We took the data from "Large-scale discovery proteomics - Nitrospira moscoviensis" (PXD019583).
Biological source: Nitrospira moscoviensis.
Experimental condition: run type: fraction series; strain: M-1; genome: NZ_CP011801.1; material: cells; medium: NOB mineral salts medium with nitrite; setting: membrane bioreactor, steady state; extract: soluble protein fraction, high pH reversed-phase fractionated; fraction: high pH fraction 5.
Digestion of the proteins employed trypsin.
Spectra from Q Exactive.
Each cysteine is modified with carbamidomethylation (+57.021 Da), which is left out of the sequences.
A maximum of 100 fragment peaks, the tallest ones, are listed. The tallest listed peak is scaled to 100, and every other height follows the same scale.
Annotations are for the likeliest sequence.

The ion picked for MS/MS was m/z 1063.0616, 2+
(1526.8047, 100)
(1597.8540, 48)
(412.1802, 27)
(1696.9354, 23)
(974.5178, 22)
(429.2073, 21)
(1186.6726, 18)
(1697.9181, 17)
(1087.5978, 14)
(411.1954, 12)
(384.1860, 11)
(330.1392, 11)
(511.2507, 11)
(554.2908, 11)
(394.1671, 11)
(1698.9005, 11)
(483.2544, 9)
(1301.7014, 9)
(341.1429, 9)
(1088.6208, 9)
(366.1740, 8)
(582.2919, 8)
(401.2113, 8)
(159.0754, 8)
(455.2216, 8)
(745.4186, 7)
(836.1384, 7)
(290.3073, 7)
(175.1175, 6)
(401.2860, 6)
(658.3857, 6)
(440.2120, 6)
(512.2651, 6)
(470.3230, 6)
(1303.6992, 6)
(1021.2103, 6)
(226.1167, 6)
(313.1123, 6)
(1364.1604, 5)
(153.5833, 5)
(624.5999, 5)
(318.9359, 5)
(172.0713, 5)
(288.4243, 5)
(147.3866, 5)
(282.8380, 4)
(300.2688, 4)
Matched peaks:
159.0754	b2
172.0713	internal-GN
175.1175	y1
226.1167	internal-PQ
313.1123	b4-NH3
330.1392	b4
341.1429	internal-PQD
401.2113	a5
401.2860	y3
411.1954	b5-H2O
412.1802	b5-NH3
429.2073	b5
440.2120	internal-PQDV
511.2507	b6-NH3
582.2919	b7-NH3
658.3857	y6
745.4186	y7
974.5178	y9
1087.5978	y10
1186.6726	y11
1301.7014	y12
1526.8047	y14
1597.8540	y15
1696.9354	y16
Likeliest peptide: SAGNVVAPQDVITQSGAEILR
How sure: firm
Mods: none
Chemical formula: C90H153N27O32
Theoretical neutral mass: 2124.1175 Da
Precursor error: -4.2 ppm
Bond coverage: 13 of 20
Observed mass: 2124.109 Da
Residues whose order the peaks leave open: S1-A2, G3-N4, P8-Q9, T13-Q14, G16-E18